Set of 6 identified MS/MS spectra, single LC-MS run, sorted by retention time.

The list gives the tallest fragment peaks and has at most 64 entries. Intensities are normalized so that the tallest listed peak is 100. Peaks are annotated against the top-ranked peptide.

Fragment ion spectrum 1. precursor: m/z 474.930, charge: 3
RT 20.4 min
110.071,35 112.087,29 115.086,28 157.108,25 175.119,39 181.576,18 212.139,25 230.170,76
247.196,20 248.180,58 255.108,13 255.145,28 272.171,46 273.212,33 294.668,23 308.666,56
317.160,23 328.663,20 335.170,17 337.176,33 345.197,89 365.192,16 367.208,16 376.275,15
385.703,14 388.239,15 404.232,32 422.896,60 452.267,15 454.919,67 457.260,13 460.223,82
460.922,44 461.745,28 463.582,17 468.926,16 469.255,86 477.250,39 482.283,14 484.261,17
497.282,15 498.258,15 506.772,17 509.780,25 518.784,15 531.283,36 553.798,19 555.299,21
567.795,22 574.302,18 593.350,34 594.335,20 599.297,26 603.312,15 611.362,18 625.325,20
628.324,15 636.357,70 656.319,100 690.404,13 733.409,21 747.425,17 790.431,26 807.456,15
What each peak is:
Imm-R-NH3	112.09
y1-H2O	157.11
y1	175.12
intact tag	230.17
y2-NH3	255.15
y2	272.17
b3²⁺	308.67
b4-NH3²⁺	328.66
b4²⁺	337.18
b1	345.20
y6-NH3²⁺	367.21
b5²⁺	385.70
y7²⁺	404.23
b2	460.22
prec-H2O³⁺	468.93
prec-NH3³⁺	469.26
y8²⁺	482.28
b7²⁺	498.26
y9-NH3²⁺	531.28
b8-NH3²⁺	567.80
b3-NH3	599.30
y5-NH3	636.36
b4-NH3	656.32
y6-NH3	733.41
y7-NH3	790.43
y7	807.46
ID: (tmt)-DDRGPPQRPR (prob. 99%)
Formula: C56[13C]4H100N21[15N]O18 | Calculated mass: 1421.7690 Da | Explained intensity: 53% | Backbone bonds with an ion: 8 of 9 | From protein: Eukaryotic translation initiation factor 4B (Eif4b, Q8BGD9) | Residues: 324-333

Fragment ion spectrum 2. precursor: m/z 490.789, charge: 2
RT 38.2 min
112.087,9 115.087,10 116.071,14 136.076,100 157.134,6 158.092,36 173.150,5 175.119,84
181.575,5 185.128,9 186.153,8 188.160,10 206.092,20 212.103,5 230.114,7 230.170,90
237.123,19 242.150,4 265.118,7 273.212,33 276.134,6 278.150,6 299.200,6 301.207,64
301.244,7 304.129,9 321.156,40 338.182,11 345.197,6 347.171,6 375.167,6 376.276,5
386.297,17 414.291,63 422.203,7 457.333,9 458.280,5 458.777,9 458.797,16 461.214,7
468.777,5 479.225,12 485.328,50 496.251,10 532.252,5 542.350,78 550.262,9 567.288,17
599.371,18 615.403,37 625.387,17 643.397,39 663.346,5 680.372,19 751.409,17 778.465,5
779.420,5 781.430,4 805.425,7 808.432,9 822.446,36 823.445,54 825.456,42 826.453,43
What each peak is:
Imm-R-NH3	112.09
Imm-Y	136.08
internal-LA-CO	157.13
y1-NH3	158.09
y1	175.12
internal-LA	185.13
internal-AGT-H2O	212.10
internal-AGT	230.11
intact tag	230.17
internal-TY-CO	237.12
internal-LAG	242.15
internal-TY	265.12
a1	273.21
b1	301.21
y2-NH3	321.16
y2	338.18
a2	386.30
b2	414.29
y3-NH3	422.20
a3	457.33
y4-NH3	479.23
b3	485.33
y4	496.25
b4	542.35
y5-NH3	550.26
y5	567.29
a5	615.40
b5-H2O	625.39
b5	643.40
y6-NH3	663.35
y6	680.37
ID: (tmt)-ALAGTYR (prob. 99%)
Formula: C41[13C]4H74N11[15N]O12 | Calculated mass: 979.5654 Da | Explained intensity: 69% | Backbone bonds with an ion: 6 of 6 | From protein: Intercellular adhesion molecule 5 (Icam5, Q60625) | Residues: 463-469

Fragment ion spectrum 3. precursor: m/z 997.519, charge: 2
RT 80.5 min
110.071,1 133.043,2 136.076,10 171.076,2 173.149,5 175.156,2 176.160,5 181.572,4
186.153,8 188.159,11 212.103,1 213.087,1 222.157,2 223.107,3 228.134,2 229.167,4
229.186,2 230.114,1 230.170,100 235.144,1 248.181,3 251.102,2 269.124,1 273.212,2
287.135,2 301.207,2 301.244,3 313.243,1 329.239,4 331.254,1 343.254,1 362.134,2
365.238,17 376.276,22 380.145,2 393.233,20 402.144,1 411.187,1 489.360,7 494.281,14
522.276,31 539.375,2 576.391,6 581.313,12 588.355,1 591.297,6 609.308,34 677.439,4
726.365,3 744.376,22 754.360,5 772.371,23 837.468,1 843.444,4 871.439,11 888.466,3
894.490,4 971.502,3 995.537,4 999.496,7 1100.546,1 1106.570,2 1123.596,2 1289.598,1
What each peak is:
Imm-C(cam)	133.04
Imm-Y	136.08
internal-QT-H2O	212.10
internal-SY-CO	223.11
internal-VQ	228.13
internal-QT	230.11
intact tag	230.17
internal-SY	251.10
internal-QTG-H2O	269.12
internal-QTG	287.14
internal-ESY-H2O	362.13
a1	365.24
y1	376.28
internal-ESY	380.15
b1	393.23
y2	489.36
a2	494.28
b2	522.28
y3	576.39
a3	581.31
b3-H2O	591.30
b3	609.31
y4	677.44
a4	744.38
b4-H2O	754.36
b4	772.37
y5	837.47
a5	843.44
b5	871.44
y6	894.49
a6	971.50
y7	995.54
b6	999.50
b7	1100.55
y8-NH3	1106.57
y8	1123.60
ID: (tmt)-YESYVQTGC(cam)TSLK(tmt) (prob. 99%)
Formula: C82[13C]8H142N18[15N]2O28S | Calculated mass: 1993.0232 Da | Explained intensity: 83% | Backbone bonds with an ion: 12 of 12 | From protein: Katanin p80 WD40 repeat-containing subunit B1 (Katnb1, Q8BG40) | Residues: 574-586

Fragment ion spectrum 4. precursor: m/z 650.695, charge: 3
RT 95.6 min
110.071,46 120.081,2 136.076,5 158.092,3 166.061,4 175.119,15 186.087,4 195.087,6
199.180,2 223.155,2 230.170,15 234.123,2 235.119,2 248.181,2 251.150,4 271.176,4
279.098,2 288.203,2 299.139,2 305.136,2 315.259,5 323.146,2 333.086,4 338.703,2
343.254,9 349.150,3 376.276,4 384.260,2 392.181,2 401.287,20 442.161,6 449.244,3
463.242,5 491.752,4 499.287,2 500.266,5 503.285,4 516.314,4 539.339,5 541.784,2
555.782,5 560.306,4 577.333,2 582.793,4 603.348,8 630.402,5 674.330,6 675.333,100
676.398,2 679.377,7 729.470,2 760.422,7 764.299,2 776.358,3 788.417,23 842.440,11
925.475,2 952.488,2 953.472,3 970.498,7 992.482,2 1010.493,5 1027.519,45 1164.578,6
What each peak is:
Imm-H	110.07
Imm-F	120.08
Imm-Y	136.08
intact tag	230.17
y3²⁺	338.70
y1	376.28
y2	539.34
b4	630.40
y3	676.40
b5	729.47
ID: (tmt)-SSILVFDDAPHYK(tmt) (prob. 90%)
Formula: C85[13C]8H142N18[15N]2O25 | Calculated mass: 1949.0664 Da | Explained intensity: 18% | Backbone bonds with an ion: 5 of 12 | From protein: Sacsin (Sacs, Q9JLC8) | Residues: 3921-3933
Likely co-fragmented peptide: (tmt)-IC(cam)GDIHGQYYDLLR, charge 3, m/z 651.33; its peaks: y1 175.12, y2 288.20, y3 401.29, b2 503.29, y4 516.31, b3 560.31, b4 675.33, y5 679.38, b5 788.42, y6 842.44, b6 925.48, y7 970.50, y8 1027.52, y9 1164.58

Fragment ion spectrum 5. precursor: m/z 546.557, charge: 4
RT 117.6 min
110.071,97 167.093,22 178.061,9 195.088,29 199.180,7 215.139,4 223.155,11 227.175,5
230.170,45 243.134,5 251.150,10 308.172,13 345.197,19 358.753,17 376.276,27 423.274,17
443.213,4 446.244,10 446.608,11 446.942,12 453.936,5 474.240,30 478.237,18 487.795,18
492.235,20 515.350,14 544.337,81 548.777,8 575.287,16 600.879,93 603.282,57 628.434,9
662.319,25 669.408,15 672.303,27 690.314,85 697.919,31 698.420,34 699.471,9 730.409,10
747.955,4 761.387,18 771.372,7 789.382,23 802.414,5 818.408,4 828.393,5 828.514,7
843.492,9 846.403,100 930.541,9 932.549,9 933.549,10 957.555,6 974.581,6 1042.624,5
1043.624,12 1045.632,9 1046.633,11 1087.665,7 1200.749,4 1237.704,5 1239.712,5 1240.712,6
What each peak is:
Imm-H	110.07
internal-GH-CO	167.09
internal-GH	195.09
internal-LL-CO	199.18
internal-LE-CO	215.14
internal-HL-CO	223.16
internal-LL	227.18
intact tag	230.17
internal-LE	243.13
internal-HL	251.15
internal-GHL	308.17
b1	345.20
y4²⁺	358.75
y1	376.28
y5²⁺	423.27
internal-LEEA	443.21
a2	446.24
y9³⁺	446.61
y9³⁺ isotope	446.94
b2	474.24
y6²⁺	487.80
b7²⁺	492.24
y2-NH3	515.35
y7²⁺	544.34
b8²⁺	548.78
a3	575.29
y8²⁺	600.88
b3	603.28
y3-NH3	628.43
a4	662.32
y9²⁺	669.41
b4-H2O	672.30
b4	690.31
y10²⁺	697.92
y10²⁺ isotope	698.42
y4-NH3	699.47
a5	761.39
b5-H2O	771.37
b5	789.38
a6	818.41
b6-H2O	828.39
y5-NH3	828.51
b6	846.40
y6-NH3	957.56
y6	974.58
y7	1087.67
y8	1200.75
ID: (tmt)-DEESVGHLLEEALRK(tmt) (prob. 99%)
Formula: C89[13C]8H161N23[15N]2O31 | Calculated mass: 2182.1999 Da | Explained intensity: 89% | Backbone bonds with an ion: 12 of 14 | From protein: D-ribitol-5-phosphate cytidylyltransferase (Crppa, Q5RJG7) | Residues: 291-305

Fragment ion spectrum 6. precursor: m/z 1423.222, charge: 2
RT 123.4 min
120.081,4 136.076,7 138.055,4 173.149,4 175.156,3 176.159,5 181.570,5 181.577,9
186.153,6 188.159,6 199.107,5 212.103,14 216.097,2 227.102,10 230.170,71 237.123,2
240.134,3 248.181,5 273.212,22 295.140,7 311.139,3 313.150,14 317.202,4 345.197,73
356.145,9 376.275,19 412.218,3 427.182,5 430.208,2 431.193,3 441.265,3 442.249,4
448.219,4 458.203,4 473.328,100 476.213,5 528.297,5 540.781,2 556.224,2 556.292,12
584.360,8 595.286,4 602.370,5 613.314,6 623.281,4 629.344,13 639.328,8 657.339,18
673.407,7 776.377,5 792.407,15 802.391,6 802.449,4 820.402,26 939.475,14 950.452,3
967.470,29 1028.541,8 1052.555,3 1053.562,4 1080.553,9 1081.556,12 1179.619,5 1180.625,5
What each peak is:
Imm-F	120.08
Imm-Y	136.08
internal-PE-CO	199.11
internal-PN	212.10
internal-NT	216.10
internal-PE	227.10
intact tag	230.17
internal-PNT-H2O	295.14
internal-YF	311.14
internal-PNT	313.15
a1	317.20
b1	345.20
internal-PEE	356.15
y1	376.28
internal-PEEA	427.18
b2	442.25
y2	473.33
internal-PNTY	476.21
a3	528.30
internal-PEEAE	556.22
b3	556.29
y3-H2O	584.36
y3	602.37
internal-PNTYF	623.28
a4	629.34
b4-H2O	639.33
b4	657.34
y4	673.41
a5	792.41
b5-H2O	802.39
y5	802.45
b5	820.40
a6	939.48
b6-NH3	950.45
b6	967.47
y7	1028.54
a7	1052.56
b7	1080.55
b8	1179.62
b8 isotope	1180.63
ID: (tmt)-DPNTYFIVGTAM(ox)VYPEEAEPK(tmt) (prob. 99%)
Formula: C124[13C]8H199N25[15N]2O40S | Calculated mass: 2844.4297 Da | Explained intensity: 82% | Backbone bonds with an ion: 14 of 20 | From protein: DNA damage-binding protein 1 (Ddb1, Q3U1J4) | Residues: 824-844

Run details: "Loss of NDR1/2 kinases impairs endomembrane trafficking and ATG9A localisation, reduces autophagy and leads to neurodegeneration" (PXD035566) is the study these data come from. The sample derives from Mus musculus. The sample: strain: C57BL/6J background; material: hippocampus; time: postnatal day 20; extract: total proteome (phospho-enrichment flow-through), high-pH reversed-phase fraction; tmt mix: 5 control and 5 Ndr1/2 double knockout hippocampi; fraction: high-pH fraction 4. The proteins had been digested by trypsin. The spectra come from Orbitrap Eclipse, and fragmentation was by HCD.